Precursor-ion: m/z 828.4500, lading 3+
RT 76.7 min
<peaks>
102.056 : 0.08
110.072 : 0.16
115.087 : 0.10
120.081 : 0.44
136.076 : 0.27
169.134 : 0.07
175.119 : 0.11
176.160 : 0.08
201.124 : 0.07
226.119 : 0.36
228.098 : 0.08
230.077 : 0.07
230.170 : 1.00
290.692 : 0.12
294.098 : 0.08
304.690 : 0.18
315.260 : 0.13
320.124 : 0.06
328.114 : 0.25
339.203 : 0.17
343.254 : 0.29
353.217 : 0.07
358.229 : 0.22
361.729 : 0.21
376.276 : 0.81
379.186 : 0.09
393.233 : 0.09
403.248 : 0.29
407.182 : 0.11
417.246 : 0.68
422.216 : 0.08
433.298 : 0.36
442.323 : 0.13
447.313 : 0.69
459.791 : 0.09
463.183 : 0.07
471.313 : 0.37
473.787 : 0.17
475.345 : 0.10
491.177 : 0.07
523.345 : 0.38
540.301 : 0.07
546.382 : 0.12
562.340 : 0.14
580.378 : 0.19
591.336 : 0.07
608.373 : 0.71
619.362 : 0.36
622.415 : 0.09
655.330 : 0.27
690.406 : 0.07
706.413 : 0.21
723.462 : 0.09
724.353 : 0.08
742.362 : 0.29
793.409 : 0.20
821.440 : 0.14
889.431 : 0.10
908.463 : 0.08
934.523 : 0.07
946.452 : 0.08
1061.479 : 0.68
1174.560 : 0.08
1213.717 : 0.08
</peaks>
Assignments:
376.28  y1
433.30  y2
546.38  y3
706.41  y4
821.44  y5
934.52  y6
358.23  b1
471.31  b2
608.37  b3
304.69  b3 2+
353.22  b4 2+
417.25  b5 2+
473.79  b6 2+
580.38  a3
328.11  PDD internal
339.20  PQL internal
491.18  PDDY internal
110.07  H immonium
136.08  Y immonium
230.17  cleaved tag
Proposed peptide: (+229.16)-QLHPQLLPDDYLDC(+57.02)LGK(+229.16) [99%]
Modifications: a TMT 6/10/11-plex tag on the N-terminus, carbamidomethylation on C14 and a TMT 6/10/11-plex tag on K17; Molecular formula: C106[13C]8H181N25[15N]2O32S; Calculated mass: 2482.3296 Da; Error: -0.6 ppm; Share of listed intensity explained: 46%; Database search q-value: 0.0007; From protein: Glypican-1 (Gpc1, Q9QZF2); Protein positions: 177-193; Observed mass: 2482.328 Da; Residues the ladder does not order: L7-Y11

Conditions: The sample was prepared from Mus musculus. Recorded for this sample: material: skeletal muscle. Cleavage enzyme: trypsin. Mass spectrometer: Q Exactive HF.